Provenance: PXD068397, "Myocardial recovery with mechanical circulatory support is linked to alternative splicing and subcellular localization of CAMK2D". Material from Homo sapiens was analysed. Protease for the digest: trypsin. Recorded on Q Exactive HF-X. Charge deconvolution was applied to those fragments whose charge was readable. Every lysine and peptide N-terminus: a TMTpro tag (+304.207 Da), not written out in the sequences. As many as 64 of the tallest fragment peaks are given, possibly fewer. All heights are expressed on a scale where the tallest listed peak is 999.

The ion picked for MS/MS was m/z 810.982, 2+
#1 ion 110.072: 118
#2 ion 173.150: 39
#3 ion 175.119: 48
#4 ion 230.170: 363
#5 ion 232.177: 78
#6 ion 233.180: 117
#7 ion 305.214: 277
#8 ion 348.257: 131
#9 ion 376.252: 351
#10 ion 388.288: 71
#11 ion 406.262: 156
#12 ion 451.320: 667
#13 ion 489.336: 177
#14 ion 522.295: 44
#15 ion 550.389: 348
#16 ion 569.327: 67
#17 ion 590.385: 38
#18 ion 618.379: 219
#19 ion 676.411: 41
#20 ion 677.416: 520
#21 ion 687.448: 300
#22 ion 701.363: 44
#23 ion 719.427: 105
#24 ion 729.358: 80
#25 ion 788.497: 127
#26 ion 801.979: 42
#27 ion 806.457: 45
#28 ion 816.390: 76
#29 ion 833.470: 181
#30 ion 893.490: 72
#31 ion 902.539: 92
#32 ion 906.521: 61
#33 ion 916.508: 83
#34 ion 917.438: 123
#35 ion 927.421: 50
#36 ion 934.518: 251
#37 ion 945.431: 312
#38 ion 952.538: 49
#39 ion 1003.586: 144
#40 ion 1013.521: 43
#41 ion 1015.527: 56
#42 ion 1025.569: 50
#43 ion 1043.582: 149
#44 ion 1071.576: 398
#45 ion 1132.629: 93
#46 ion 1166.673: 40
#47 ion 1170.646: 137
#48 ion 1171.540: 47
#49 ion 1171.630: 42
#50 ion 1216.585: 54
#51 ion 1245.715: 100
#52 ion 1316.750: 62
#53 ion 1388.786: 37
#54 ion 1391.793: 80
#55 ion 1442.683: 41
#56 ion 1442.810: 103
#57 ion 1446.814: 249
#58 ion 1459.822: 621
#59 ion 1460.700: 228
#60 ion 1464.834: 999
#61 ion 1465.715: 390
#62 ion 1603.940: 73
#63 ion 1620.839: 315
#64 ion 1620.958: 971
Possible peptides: {"ALETNTHVK": "secure"}
Mods: only the fixed ones
Calculated mass: 1619.9492 Da
Backbone bonds with an ion: 8 of 8
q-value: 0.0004
Neutral mass: 1619.949 Da
Annotation: [(451.320, "y1"), (550.389, "y2"), (687.448, "y3"), (788.497, "y4"), (902.539, "y5"), (1003.586, "y6"), (1132.629, "y7"), (1245.715, "y8"), (376.252, "b1"), (489.336, "b2"), (618.379, "b3"), (719.427, "b4"), (833.470, "b5"), (934.518, "b6"), (1071.576, "b7"), (1170.646, "b8"), (916.508, "b6-H2O"), (348.257, "a1"), (590.385, "a3"), (906.521, "a6"), (1043.582, "a7"), (801.979, "parent-H2O(2+)"), (1620.958, "parent"), (110.072, "immonium H"), (305.214, "cleaved tag")]